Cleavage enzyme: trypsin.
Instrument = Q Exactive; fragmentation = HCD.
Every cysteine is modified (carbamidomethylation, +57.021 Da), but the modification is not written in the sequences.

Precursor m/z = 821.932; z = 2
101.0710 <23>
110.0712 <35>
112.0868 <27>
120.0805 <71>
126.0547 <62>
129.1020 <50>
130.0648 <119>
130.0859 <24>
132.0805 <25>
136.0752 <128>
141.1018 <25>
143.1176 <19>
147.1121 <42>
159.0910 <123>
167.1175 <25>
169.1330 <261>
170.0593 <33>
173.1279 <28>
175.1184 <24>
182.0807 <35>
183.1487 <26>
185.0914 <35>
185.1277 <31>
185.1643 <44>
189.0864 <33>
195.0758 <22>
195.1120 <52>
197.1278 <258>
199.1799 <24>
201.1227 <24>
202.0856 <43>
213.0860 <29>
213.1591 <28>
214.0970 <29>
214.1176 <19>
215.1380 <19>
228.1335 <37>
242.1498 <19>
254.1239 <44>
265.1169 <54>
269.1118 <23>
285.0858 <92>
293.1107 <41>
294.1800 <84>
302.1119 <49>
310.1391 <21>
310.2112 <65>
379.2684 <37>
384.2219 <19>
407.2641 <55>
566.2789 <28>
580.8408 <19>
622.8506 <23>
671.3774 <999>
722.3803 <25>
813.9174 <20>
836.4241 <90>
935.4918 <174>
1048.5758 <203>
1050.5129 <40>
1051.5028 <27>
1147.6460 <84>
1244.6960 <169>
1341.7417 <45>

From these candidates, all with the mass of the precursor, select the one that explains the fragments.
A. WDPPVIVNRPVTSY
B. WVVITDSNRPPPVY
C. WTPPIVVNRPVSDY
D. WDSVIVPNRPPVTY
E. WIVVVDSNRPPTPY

Candidate A.

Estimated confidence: 99%
Ion assignments: y1 = 182.0807, y2 = 269.1118, y5 = 566.2789, y6 = 722.3803, y7 = 836.4241, y8 = 935.4918, y9 = 1048.5758, y10 = 1147.6460, y11 = 1244.6960, y11(2+) = 622.8506, y12 = 1341.7417, y12(2+) = 671.3774, b2 = 302.1119, internal PP-CO = 167.1175, internal PV-CO = 169.1330, internal VT-CO = 173.1279, internal DP-CO = 185.0914, internal VI-CO = 185.1643, internal TS = 189.0864, internal PP = 195.1120, internal PV = 197.1278, internal VT = 201.1227, internal DP = 213.0860, internal VI = 213.1591, internal VN = 214.1176, internal PPV = 294.1800, internal DPP = 310.1391, internal PVI = 310.2112, internal PPVI = 407.2641, imm. R-NH3 = 112.0868, imm. Y = 136.0752, imm. W = 159.0910